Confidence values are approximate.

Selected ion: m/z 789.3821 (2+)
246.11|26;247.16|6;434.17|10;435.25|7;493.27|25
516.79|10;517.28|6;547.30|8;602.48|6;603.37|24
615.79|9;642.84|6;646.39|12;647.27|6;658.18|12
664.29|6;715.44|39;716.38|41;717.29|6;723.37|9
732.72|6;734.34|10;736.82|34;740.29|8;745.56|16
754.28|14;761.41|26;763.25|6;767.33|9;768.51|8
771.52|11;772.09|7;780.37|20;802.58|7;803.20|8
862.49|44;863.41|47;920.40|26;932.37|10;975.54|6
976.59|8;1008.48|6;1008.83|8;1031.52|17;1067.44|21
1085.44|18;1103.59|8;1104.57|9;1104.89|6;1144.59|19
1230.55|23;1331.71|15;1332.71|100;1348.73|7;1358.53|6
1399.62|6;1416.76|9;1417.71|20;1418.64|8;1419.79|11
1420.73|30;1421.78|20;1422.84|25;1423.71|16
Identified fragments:
493.27  b2
647.27  b4
658.18  y5
716.38  b5-H2O
717.29  b5-H2O M+1
734.34  b5
780.37  prec-H2O^2
920.40  b6
1067.44  b7 or y9-H2O
1085.44  y9
1230.55  b8
1358.53  b9
Sequence: [TMTpro]-STPGSWFYQNS
Reliability: 0.99
Modified residues: a TMTpro tag on the N-terminus
Calculated mass: 1576.7483 Da
Error: +0.9 ppm
Intensity explained: 21%
Bond coverage: 6 of 10
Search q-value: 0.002
Protein match: Putative lipoprotein (KY5_5078, A0A291QF03)
Location: 370-380
Species: Streptomyces formicae

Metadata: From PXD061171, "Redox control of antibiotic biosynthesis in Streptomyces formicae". Sampled organism(s): Streptomyces formicae. Sample details: material: whole-cell biomass; medium: SFM agar; time: 5 days growth. The protease used was trypsin. Fragmentation by CID; spectra measured on Orbitrap Eclipse. Fragment tolerance: 0.5 m/z.